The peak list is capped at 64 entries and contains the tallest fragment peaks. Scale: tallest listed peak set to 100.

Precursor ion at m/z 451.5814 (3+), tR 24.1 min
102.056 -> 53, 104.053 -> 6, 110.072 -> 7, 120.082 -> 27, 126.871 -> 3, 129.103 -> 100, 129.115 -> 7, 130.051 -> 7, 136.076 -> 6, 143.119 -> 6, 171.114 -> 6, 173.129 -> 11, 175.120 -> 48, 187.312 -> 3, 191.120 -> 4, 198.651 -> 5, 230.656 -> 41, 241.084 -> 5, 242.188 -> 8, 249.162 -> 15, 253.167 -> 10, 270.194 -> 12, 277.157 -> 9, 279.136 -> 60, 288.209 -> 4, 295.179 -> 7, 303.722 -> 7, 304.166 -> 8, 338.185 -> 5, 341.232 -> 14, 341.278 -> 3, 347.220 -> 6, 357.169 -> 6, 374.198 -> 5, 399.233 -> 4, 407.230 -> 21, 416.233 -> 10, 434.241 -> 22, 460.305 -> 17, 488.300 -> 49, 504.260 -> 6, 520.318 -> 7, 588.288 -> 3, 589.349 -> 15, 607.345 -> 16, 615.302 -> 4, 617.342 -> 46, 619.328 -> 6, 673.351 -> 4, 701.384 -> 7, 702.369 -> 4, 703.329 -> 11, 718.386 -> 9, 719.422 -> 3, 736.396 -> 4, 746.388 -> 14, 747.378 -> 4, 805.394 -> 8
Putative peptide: IRAFEESLKPY [near certain, 99%]
Elemental formula: C63H97N15O18
Calculated mass: 1351.7136 Da
Matched intensity: 48%
Bond coverage: 8 of 10
Protein match: Acetolactate synthase small subunit (SAMN02745219_01103, A0A1M6E5A2)
Position in protein: 131-141
Precursor neutral mass: 1351.722 Da
Stretches of unproven order: I1-R2, P10-Y11
Assigned peaks: 279.136: y2, 102.056: immonium E, 488.300: b4, 617.342: b5, 120.082: immonium F, 407.230: y3, 460.305: a4, 607.345: y5, 589.349: a5, 746.388: b6, 341.232: b3, 270.194: b2, 253.167: b2-NH3, 718.386: y6-H2O, 520.318: y4, 129.115: immonium R, 136.076: immonium Y, 504.260: RAFE internal, 736.396: y6

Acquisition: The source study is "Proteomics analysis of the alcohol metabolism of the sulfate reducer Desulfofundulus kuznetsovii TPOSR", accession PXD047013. The sample was sourced from Desulfofundulus sp. TPOSR. The sample: strain: TPOSR (DSM 110707); genome: GCF_011393055.1; material: cells; treatment: methanol (20 mM) as electron donor; time: mid-exponential phase. Digested with trypsin. Instrument = Orbitrap Exploris 480; fragmentation = HCD.